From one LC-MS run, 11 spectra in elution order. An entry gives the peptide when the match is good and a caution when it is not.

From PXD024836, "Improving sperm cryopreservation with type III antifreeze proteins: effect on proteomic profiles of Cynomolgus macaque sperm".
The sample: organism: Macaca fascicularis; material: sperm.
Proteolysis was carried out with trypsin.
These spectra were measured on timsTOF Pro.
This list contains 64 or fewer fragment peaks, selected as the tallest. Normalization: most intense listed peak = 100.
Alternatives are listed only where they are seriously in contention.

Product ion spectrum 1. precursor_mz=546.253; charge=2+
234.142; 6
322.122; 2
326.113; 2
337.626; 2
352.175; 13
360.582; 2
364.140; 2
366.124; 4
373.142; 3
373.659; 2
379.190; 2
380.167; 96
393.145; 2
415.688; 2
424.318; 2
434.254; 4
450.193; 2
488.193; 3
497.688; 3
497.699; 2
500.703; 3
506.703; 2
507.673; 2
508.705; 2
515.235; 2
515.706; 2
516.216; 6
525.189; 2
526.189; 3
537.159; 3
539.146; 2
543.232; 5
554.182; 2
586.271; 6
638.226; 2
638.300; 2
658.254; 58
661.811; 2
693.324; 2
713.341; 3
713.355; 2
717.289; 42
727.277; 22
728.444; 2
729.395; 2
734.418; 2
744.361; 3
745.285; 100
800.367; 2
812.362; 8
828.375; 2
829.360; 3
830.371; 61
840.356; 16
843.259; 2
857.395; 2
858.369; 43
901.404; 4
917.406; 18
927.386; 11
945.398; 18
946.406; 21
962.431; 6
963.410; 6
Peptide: HPYYN[-17.0265]SISK
Confidence: 35%
Runners-up: -
Measured neutral mass: 1090.491 Da
Peaks accounted for: 234.142 [y2+] | 434.254 [y4+] | 857.395 [y7+] | 658.254 [b5+] | 745.285 [b6+] | 373.142 [b6++] | 858.369 [b7+] | 945.398 [b8+] | 380.167 [b3-H2O+] | 543.232 [b4-H2O+] | 727.277 [b6-H2O+] | 364.140 [b6-H2O++] | 840.356 [b7-H2O+] | 927.386 [b8-H2O+] | 717.289 [a6+] | 830.371 [a7+] | 917.406 [a8+]

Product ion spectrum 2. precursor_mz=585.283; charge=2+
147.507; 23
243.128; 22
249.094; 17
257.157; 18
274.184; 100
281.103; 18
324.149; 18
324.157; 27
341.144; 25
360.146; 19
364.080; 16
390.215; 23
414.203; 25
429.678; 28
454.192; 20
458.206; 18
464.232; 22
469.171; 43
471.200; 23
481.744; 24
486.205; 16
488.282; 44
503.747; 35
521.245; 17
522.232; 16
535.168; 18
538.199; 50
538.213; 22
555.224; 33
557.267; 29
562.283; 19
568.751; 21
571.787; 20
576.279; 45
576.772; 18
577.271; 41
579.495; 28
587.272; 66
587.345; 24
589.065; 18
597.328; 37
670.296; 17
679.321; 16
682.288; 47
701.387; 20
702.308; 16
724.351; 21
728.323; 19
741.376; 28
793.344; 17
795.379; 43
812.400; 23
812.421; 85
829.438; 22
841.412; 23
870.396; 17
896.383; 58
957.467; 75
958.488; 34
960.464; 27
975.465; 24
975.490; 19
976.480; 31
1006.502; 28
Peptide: GHYQ[-17.0265]NVVDVR
Confidence: 50%
Runners-up: GHYQN[-17.0265]VVDVR, probability 10%
Same sequence; the site is what is uncertain.
Measured neutral mass: 1168.551 Da
Peaks accounted for (top candidate): 274.184 [y2+] | 488.282 [y4+] | 587.345 [y5+] | 701.387 [y6+] | 812.421 [y7+] | 975.490 [y8+] | 469.171 [b4+] | 682.288 [b6+] | 896.383 [b8+] | 257.157 [y2-NH3+] | 957.467 [y8-H2O+] | 576.279 [precursor-H2O++] | 576.772 [precursor-NH3++]

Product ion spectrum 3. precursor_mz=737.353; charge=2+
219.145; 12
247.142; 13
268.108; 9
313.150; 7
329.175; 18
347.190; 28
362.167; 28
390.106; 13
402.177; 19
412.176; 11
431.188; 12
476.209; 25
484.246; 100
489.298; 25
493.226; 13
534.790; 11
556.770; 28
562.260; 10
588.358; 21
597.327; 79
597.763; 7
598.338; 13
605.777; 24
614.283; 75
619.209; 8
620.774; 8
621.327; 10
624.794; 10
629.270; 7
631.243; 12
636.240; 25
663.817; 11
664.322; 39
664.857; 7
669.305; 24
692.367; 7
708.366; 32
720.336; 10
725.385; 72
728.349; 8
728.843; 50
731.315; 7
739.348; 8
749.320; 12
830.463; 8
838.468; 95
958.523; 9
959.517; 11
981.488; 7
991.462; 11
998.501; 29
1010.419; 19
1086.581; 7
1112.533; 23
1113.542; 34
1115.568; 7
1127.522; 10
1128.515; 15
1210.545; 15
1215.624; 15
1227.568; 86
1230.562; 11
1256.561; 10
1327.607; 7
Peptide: FVDNC[+57.0215]LQLHEAK
Confidence: 99%
Runners-up: -
Modifications: carbamidomethylation on C5; Elemental formula: C64H100N18O20S; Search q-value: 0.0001; Measured neutral mass: 1472.691 Da
Peaks accounted for: 347.190 [y3+] | 484.246 [y4+] | 597.327 [y5+] | 725.385 [y6+] | 838.468 [y7+] | 998.501 [y8+] | 1112.533 [y9+] | 556.770 [y9++] | 1227.568 [y10+] | 614.283 [y10++] | 663.817 [y11++] | 247.142 [b2+] | 362.167 [b3+] | 476.209 [b4+] | 636.240 [b5+] | 749.320 [b6+] | 1127.522 [b9+] | 1256.561 [b10+] | 1327.607 [b11+] | 329.175 [y3-H2O+] | 708.366 [y6-NH3+] | 1210.545 [y10-NH3+] | 605.777 [y10-NH3++] | 619.209 [b5-NH3+] | 731.315 [b6-H2O+] | 219.145 [a2+] | 728.349 [precursor-H2O++] | 728.843 [precursor-NH3++] | 390.106 [DNC[+57.0215] internal] | 402.177 [C[+57.0215]LQ internal]

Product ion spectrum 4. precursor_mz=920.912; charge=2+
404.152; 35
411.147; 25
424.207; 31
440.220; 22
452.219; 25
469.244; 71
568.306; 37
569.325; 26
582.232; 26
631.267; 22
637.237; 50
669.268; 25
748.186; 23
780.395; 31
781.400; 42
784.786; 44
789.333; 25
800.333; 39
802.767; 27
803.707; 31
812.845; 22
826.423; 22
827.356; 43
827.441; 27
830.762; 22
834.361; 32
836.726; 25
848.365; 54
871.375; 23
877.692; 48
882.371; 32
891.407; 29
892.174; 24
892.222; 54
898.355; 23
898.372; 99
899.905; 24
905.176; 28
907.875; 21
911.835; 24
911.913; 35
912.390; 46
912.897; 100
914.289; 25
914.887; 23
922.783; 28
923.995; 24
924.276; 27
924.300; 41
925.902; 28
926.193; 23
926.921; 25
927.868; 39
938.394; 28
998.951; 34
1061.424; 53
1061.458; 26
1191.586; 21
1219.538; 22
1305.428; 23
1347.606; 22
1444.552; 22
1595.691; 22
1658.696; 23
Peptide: WGNHSSTQYPDVNHAK
Confidence: 60%
Runners-up: -
Measured neutral mass: 1839.809 Da
Peaks accounted for: 469.244 [y4+] | 568.306 [y5+] | 780.395 [y7+] | 582.232 [b5+] | 669.268 [b6+] | 898.372 [b8+] | 1061.458 [b9+] | 452.219 [y4-NH3+] | 911.913 [precursor-H2O++] | 912.390 [precursor-NH3++] | 912.897 [precursor-NH3++ M+1]

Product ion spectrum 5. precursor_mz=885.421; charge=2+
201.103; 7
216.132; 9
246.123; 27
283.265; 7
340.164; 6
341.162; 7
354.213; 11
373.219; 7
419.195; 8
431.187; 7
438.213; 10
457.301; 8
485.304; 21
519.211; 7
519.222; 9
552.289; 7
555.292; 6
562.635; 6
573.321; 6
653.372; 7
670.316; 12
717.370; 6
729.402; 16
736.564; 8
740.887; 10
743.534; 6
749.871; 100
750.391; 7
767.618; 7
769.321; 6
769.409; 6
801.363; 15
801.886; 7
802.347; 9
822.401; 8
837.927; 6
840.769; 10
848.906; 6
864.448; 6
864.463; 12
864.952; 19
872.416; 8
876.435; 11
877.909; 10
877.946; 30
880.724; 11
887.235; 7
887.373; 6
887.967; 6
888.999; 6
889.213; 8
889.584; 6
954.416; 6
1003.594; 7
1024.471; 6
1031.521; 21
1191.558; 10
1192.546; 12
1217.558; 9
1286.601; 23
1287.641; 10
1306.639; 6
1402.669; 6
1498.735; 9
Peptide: C[+39.9949]KPPLC[+57.0215]TNSPIC[+57.0215]IAR
Confidence: 40%
Runners-up: -
Measured neutral mass: 1768.827 Da
Peaks accounted for: 729.402 [y6+] | 1031.521 [y9+] | 1191.558 [y10+] | 1498.735 [y13+] | 749.871 [y13++] | 954.416 [b8+] | 341.162 [a3+] | 555.292 [PIC[+57.0215]IA internal]

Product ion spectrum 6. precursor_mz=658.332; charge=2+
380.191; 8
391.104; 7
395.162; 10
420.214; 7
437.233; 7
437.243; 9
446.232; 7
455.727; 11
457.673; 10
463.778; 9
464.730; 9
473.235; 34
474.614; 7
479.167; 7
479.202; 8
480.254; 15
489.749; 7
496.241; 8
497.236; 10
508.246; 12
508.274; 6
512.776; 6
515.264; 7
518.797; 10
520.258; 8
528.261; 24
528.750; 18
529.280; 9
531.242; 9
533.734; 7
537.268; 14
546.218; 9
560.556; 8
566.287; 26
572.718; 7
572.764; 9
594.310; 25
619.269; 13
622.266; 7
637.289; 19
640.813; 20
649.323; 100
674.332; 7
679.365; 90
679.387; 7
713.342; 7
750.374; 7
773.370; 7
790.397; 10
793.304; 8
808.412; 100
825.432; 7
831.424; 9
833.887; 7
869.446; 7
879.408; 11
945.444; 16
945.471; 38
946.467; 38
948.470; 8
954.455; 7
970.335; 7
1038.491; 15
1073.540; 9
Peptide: ELQHEIEVYR
Confidence: 99%
Runners-up: -
Modifications: none; Elemental formula: C58H90N16O19; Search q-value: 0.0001; Measured neutral mass: 1314.649 Da
Peaks accounted for: 437.243 [y3+] | 566.287 [y4+] | 679.365 [y5+] | 808.412 [y6+] | 945.471 [y7+] | 473.235 [y7++] | 1073.540 [y8+] | 537.268 [y8++] | 508.246 [b4+] | 637.289 [b5+] | 750.374 [b6+] | 879.408 [b7+] | 489.749 [b8++] | 420.214 [y3-NH3+] | 790.397 [y6-H2O+] | 464.730 [y7-NH3++] | 528.261 [y8-H2O++] | 528.750 [y8-NH3++] | 619.269 [b5-H2O+] | 480.254 [a4+] | 649.323 [precursor-H2O++] | 380.191 [HEI internal] | 395.162 [QHE internal] | 946.467 [y7+ M+1]

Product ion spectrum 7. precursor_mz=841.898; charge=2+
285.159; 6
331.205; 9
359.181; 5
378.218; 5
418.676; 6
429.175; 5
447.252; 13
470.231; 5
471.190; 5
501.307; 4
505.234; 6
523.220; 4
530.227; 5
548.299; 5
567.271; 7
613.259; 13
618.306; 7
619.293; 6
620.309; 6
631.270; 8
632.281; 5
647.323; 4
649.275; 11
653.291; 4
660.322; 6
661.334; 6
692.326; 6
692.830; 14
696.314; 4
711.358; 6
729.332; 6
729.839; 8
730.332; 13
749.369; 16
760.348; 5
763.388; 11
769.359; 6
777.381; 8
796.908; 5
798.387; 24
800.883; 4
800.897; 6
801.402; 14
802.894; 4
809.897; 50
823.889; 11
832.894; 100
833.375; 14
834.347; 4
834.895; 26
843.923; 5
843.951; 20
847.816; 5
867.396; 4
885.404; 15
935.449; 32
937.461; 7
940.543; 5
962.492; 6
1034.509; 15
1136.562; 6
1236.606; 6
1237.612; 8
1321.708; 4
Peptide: EGLM[+15.9949]TTVHSYTATQK
Confidence: 99%
Runners-up: -
Modifications: oxidation on M4; Elemental formula: C71H115N19O26S; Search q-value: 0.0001; Measured neutral mass: 1681.781 Da
Peaks accounted for: 447.252 [y4+] | 548.299 [y5+] | 711.358 [y6+] | 798.387 [y7+] | 935.449 [y8+] | 1034.509 [y9+] | 1236.606 [y11+] | 692.326 [y12++] | 777.381 [y14++] | 649.275 [b6+] | 885.404 [b8+] | 660.322 [y12-CH4SO++] | 429.175 [b4-H2O+] | 530.227 [b5-H2O+] | 631.270 [b6-H2O+] | 730.332 [b7-H2O+] | 867.396 [b8-H2O+] | 809.897 [precursor-CH4SO++] | 832.894 [precursor-H2O++] | 833.375 [precursor-NH3++] | 1237.612 [y11+ M+1]

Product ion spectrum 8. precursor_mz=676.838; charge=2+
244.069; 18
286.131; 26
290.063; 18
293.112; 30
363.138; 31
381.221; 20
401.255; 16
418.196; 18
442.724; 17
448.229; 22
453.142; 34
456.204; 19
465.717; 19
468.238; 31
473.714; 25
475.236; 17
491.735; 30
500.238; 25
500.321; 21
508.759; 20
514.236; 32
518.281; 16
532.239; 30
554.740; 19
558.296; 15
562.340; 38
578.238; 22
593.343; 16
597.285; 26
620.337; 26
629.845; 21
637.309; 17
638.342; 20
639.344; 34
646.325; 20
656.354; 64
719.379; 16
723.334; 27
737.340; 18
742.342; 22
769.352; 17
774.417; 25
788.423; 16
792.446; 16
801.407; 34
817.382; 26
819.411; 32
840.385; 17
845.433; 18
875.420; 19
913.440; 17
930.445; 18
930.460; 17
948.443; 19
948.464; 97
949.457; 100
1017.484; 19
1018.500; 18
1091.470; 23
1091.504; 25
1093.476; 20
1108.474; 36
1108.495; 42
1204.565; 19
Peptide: EKLDGLYEC[+57.0215]IL
Confidence: 65%
Runners-up: -
Measured neutral mass: 1351.661 Da
Peaks accounted for: 656.354 [b6+] | 819.411 [b7+] | 948.464 [b8+] | 1108.495 [b9+] | 468.238 [b4-H2O+] | 638.342 [b6-H2O+] | 639.344 [b6-NH3+] | 801.407 [b7-H2O+] | 930.460 [b8-H2O+] | 1091.470 [b9-NH3+] | 1204.565 [b10-NH3+] | 453.142 [YEC[+57.0215] internal]

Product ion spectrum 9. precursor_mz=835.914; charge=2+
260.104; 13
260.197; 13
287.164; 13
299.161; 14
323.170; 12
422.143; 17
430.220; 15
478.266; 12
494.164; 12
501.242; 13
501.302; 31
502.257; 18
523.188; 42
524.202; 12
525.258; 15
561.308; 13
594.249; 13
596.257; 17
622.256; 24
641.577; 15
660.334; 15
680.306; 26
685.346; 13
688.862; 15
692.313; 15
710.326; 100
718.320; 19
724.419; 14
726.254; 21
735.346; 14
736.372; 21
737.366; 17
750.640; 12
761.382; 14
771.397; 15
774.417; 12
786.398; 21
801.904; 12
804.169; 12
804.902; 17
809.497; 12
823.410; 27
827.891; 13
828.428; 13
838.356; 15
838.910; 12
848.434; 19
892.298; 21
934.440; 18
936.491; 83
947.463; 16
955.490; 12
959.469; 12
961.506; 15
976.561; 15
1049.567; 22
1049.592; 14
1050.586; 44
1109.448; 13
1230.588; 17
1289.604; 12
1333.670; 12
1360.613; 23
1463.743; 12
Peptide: TC[+57.0215]FNVLLLPEYSSK
Confidence: 75%
Runners-up: -
Measured neutral mass: 1669.813 Da
Peaks accounted for: 710.326 [y6+] | 823.410 [y7+] | 936.491 [y8+] | 1049.592 [y9+] | 523.188 [b4+] | 622.256 [b5+] | 735.346 [b6+] | 848.434 [b7+] | 961.506 [b8+] | 596.257 [y5-NH3+] | 692.313 [y6-H2O+] | 718.320 [b6-NH3+] | 422.143 [C[+57.0215]FN internal]

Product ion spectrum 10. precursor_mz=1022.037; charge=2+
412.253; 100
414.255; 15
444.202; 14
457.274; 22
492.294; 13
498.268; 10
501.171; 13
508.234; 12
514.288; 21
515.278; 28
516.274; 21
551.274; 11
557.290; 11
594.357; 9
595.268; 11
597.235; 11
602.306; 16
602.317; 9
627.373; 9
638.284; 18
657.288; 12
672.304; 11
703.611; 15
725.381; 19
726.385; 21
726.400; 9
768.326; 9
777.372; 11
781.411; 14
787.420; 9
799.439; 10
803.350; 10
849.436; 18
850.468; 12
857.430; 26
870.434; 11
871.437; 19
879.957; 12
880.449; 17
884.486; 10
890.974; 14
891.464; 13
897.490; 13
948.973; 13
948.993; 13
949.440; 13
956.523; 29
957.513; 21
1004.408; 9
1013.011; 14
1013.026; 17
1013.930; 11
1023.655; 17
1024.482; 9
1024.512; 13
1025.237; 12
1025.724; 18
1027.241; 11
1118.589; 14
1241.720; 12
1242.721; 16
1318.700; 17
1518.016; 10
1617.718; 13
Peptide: LGLQPSESIFLDDLGPNVK via the M+1 peak
Confidence: 75%
Runners-up: -
Measured neutral mass: 2042.059 Da (M+1 peak)
Peaks accounted for: 457.274 [y4+] | 514.288 [y5+] | 627.373 [y6+] | 857.430 [y8+] | 879.957 [y16++] | 412.253 [b4+] | 725.381 [b7+] | 871.437 [y16-NH3++] | 1013.026 [precursor-NH3++] | 726.385 [b7+ M+1]

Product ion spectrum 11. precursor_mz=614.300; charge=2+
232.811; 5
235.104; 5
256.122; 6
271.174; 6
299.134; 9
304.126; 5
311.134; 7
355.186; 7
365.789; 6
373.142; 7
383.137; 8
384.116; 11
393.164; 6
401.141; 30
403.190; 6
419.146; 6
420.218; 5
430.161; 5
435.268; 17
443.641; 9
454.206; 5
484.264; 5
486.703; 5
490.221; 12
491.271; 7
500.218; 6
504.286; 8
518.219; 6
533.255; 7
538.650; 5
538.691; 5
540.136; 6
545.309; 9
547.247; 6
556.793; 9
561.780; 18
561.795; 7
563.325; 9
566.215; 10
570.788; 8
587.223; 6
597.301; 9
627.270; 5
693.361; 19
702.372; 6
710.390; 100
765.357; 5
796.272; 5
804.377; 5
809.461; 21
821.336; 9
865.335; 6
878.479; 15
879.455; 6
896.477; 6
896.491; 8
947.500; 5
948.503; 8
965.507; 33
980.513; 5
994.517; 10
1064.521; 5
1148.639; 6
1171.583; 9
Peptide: DFSS[-18.0106]VFQFLR
Confidence: 60%
Runners-up: DFS[-18.0106]SVFQFLR, probability 25%
Same sequence; the site is what is uncertain.
Measured neutral mass: 1226.585 Da
Peaks accounted for (top candidate): 435.268 [y3+] | 563.325 [y4+] | 710.390 [y5+] | 809.461 [y6+] | 878.479 [y7+] | 965.507 [y8+] | 556.793 [y9++] | 518.219 [b5+] | 271.174 [y2-NH3+] | 693.361 [y5-NH3+] | 947.500 [y8-H2O+] | 401.141 [b4-H2O+] | 235.104 [a2+] | 490.221 [a5+] | 304.126 [FSS[-18.0106] internal] | 403.190 [FSS[-18.0106]V internal]